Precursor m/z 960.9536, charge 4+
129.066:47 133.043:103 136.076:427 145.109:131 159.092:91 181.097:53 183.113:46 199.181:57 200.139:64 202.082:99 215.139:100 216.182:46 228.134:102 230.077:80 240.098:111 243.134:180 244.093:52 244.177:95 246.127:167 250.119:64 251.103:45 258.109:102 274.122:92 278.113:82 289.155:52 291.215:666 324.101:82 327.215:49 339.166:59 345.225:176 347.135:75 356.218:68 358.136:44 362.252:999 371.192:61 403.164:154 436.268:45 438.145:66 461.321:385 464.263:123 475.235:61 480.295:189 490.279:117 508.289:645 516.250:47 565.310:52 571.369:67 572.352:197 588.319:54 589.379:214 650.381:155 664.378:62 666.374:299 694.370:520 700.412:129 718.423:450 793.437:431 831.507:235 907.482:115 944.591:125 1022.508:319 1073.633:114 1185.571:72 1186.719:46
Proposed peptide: [+144.1021]-VTYWVNDYNSNSC[+57.0215]DQNLNYC[+57.0215]IELIEQVAK[+144.1021]
ID confidence: 99%
Could also be: nothing close
PTMs: an iTRAQ 4-plex tag on the N-terminus, carbamidomethylation on C13, carbamidomethylation on C20 and an iTRAQ 4-plex tag on K29
Calculated monoisotopic mass: 3839.8015 Da
Bonds covered: 17 of 28
Organism: Mus musculus
Fragment matches: y1 +K[+144.1021] = 291.215, y2 +A = 362.252, y3 +V = 461.321, y4 +Q = 589.379, y5 +E = 718.423, y6 +I = 831.507, y7 +L = 944.591, y8 +E = 1073.633, y9 +I = 1186.719, b1 +[+144.1021]-V = 244.177, b2 +T = 345.225, b3 +Y = 508.289, b4 +W = 694.370, b5 +V = 793.437, b6 +N = 907.482, b7 +D = 1022.508, b8 +Y = 1185.571, y4-H2O = 571.369, y4-NH3 = 572.352, y5-H2O = 700.412, b2-H2O = 327.215, b3-H2O = 490.279, a1 = 216.182, a3 = 480.295, a4 = 666.374, NL-CO internal = 200.139, NS internal = 202.082, IE-CO internal = 215.139, NL internal = 228.134, ND internal = 230.077, EQ-H2O internal = 240.098, IE internal = 243.134, DQ internal = 244.093, C[+57.0215]I-CO internal = 246.127, YN-CO internal = 250.119, EQ internal = 258.109, C[+57.0215]I internal = 274.122, YN internal = 278.113, YC[+57.0215] internal = 324.101, IEL internal = 356.218, DQN internal = 358.136, IEQ internal = 371.192, C[+57.0215]IE internal = 403.164, NYC[+57.0215] internal = 438.145, C[+57.0215]IEL internal = 516.250, immonium C(cam) = 133.043, immonium Y = 136.076, immonium W = 159.092, intact tag = 145.109

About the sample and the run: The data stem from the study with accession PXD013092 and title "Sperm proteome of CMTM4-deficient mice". The sample analysed here came from Mus musculus. Conditions of this sample: material: sperm; itraq mix: Cmtm4 knockout and wild type. Proteolysis: trypsin. Which instrument? Q Exactive.